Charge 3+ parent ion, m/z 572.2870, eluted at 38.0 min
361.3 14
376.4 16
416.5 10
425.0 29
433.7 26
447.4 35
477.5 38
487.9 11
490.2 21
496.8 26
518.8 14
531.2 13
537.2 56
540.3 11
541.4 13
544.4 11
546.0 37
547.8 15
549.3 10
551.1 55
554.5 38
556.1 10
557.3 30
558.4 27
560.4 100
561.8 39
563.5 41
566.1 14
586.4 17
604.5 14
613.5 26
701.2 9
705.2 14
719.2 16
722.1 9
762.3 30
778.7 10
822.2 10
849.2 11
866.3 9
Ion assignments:
mz,ion
490.2,y4
705.2,y6
762.3,y7
849.2,y8
549.3,y10^2+
531.2,b3
866.3,b6
477.5,b7^2+
613.5,b10^2+
496.8,b8-H2O^2+
First choice: (+229.16)-DSVSTFSGQSESVR [confident, 99%]
Mods: a TMT 6/10/11-plex tag on the N-terminus
Formula: C68[13C]4H116N19[15N]O28
Theoretical neutral mass: 1713.8372 Da
Error: +1.1 ppm
Bond coverage: 6 of 13
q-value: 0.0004
From protein: GATOR2 complex protein WDR24 (WDR24, Q96S15)
Precursor neutral mass: 1713.839 Da
Residues whose order the peaks leave open: D1-V3, T5-F6, Q9-S10, E11-R14

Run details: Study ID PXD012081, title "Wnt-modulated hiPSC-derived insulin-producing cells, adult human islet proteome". Species sampled: Homo sapiens. Sample conditions: run type: fraction series; material: hiPSC-derived pancreatic endocrine cells and adult pancreatic islets (mixed in TMT pool); extract: basic pH reversed-phase peptide fraction. Enzymatic digestion was performed using trypsin. Instrument = Orbitrap Fusion; fragmentation = CID. Fragment masses are of low resolution, good to about 0.5 m/z.